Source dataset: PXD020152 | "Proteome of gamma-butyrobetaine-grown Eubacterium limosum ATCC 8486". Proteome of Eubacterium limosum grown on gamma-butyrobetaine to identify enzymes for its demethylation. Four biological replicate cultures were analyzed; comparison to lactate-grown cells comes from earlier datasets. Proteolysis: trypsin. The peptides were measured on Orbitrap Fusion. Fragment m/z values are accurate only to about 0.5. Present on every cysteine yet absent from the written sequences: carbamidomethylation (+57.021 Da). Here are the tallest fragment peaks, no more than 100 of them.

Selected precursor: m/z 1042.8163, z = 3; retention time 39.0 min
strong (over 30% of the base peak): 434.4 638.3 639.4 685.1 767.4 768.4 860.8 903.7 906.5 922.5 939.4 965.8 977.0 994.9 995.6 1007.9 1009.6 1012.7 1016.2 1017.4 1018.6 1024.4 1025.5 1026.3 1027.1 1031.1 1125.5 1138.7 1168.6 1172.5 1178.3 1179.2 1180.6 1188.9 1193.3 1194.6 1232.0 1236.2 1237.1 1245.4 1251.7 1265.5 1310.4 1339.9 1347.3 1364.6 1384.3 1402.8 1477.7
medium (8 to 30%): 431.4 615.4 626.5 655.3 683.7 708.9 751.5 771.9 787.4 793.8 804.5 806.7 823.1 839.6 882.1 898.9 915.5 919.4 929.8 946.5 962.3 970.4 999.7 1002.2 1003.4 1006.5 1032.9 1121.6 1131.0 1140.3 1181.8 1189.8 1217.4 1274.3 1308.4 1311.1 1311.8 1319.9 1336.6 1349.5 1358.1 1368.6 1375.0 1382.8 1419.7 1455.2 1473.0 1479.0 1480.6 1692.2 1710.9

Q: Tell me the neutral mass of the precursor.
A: 3125.427 Da, where the mass equals 3 times (m/z − 1.00728).

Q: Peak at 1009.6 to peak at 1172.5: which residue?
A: Between the peaks lies a gap of 162.9, matching tyrosine (Y), for which the residue mass is 163.1.

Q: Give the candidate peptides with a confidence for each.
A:
1) VFIETCPQYLLLDDSCYELEGFESAK (99%)

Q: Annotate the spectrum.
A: 434.4 is y(4), 638.3 is y(6), 767.4 is y(7), 768.4 is y(7) isotope, 882.1 is y(15)++, 994.9 is y(17)++, 1009.6 is y(9), 1138.7 is b(9), 1172.5 is y(10), 1180.6 is b(19)++, 1188.9 is y(20)++, 1236.2 is b(20)-H2O++, 1245.4 is b(20)++, 1251.7 is b(10), 1319.9 is y(22)++, 1347.3 is b(22)++, 1364.6 is b(11), 1384.3 is y(23)++, 1402.8 is b(23)-H2O++, 1419.7 is y(12), 1455.2 is b(24)++, 1477.7 is b(12)

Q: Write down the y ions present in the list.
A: y4, y6, y7, y9, y10, y12, y15, y17, y20, y22 and y23.

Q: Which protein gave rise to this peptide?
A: Dihydropyrimidinase (hydA, A0ABT5UQ82), residues 258 to 283; number of other genes with the same peptide: 2.

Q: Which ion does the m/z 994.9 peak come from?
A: The identity of the m/z 994.9 peak is y(17)++: the last 17 residues (LLLDDSCYELEGFESAK), charge 2+.